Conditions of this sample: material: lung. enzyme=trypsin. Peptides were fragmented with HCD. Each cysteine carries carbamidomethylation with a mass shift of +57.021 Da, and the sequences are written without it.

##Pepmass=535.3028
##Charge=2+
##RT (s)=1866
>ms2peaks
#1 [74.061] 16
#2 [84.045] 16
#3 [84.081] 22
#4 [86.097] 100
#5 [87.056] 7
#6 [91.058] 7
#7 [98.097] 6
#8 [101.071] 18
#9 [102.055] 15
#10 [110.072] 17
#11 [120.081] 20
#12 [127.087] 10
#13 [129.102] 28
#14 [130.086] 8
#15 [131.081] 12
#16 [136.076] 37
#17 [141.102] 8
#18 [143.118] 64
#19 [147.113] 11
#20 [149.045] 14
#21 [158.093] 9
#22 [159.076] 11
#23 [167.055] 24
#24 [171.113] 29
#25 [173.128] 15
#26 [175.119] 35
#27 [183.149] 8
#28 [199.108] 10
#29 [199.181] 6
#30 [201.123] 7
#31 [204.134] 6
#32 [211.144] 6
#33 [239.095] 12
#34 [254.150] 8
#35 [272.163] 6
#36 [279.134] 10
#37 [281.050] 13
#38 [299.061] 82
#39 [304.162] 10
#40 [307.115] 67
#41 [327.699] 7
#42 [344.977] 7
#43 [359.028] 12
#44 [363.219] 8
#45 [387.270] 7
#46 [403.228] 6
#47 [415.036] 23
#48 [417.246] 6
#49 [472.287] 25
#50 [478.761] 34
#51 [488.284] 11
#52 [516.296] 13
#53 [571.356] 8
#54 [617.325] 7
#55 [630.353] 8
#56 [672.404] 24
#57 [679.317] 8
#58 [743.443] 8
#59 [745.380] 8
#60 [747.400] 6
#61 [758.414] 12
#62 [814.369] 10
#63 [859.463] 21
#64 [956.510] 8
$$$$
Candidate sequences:
- IPTQQDVLR - very strong
Chemical formula: C46H80N14O15; Monoisotopic mass: 1068.5928 Da; Explained intensity: 27%; Backbone bonds with an ion: 6 of 8; Measured neutral mass: 1068.591 Da
Assigned peaks: imm T at 74.061, imm Q-NH3 at 84.045, imm L/I at 86.097, imm Q at 101.071, y1-NH3 at 158.093, y1 at 175.119, a2 at 183.149, b2 at 211.144, y3 at 387.270, y8²⁺ at 478.761, y5 at 630.353, y6 at 758.414, y7 at 859.463, y8 at 956.510